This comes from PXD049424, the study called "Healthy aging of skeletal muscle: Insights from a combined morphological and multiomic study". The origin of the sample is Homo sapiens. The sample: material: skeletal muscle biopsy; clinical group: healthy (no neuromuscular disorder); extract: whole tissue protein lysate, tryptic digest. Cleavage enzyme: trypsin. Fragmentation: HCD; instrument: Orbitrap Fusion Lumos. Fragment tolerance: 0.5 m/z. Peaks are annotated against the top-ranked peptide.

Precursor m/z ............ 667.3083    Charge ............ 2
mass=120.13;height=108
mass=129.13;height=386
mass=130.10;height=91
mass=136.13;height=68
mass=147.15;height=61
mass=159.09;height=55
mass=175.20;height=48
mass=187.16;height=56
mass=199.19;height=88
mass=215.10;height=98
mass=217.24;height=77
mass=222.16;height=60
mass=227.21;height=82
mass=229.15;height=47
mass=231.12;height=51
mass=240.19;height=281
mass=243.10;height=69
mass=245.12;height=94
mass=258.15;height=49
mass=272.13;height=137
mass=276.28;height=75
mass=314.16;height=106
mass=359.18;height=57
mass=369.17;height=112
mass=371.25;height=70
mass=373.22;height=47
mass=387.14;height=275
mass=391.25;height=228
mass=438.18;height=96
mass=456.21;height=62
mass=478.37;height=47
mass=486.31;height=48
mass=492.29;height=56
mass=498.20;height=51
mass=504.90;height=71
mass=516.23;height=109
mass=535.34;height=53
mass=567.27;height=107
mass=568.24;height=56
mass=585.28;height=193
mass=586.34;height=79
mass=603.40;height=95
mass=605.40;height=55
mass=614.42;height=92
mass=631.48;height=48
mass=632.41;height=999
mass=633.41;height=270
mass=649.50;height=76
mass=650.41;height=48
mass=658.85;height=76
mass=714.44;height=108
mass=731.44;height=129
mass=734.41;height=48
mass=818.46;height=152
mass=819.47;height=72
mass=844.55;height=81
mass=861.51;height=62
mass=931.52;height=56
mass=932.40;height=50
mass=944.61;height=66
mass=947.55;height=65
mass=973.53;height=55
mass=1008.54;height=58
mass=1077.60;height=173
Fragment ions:
m/z 632.41: y6
m/z 129.13: y1-H2O
m/z 387.14: b3
m/z 633.41: y6+i
m/z 391.25: y3
m/z 585.28: b5-H2O
m/z 818.46: y8
m/z 272.13: b2
m/z 731.44: y7
m/z 369.17: b3-H2O
m/z 516.23: b4
m/z 120.13: Imm-F
m/z 714.44: y7-NH3
m/z 215.10: b1
m/z 603.40: b5
m/z 614.42: y6-H2O
m/z 586.34: b5-H2O+i
m/z 276.28: y2-H2O
m/z 819.47: y8+i
m/z 947.55: y9
m/z 147.15: y1
m/z 359.18: a3
m/z 187.16: a1
m/z 159.09: Imm-W
m/z 535.34: y5
m/z 498.20: b4-H2O
m/z 373.22: y3-H2O
m/z 478.37: y4
Leading candidate: [+27.9949]-WGDESVPGSPFK
Estimated probability: 0.90
Modified residues: formylation on the N-terminus; Elemental formula: C61H84N14O20; Mass error: +2.6 ppm; Share of listed intensity explained: 61%; Cleavages seen: 10 of 11; Protein: Filamin-C (FLNC, Q14315); Measured neutral mass: 1332.602 Da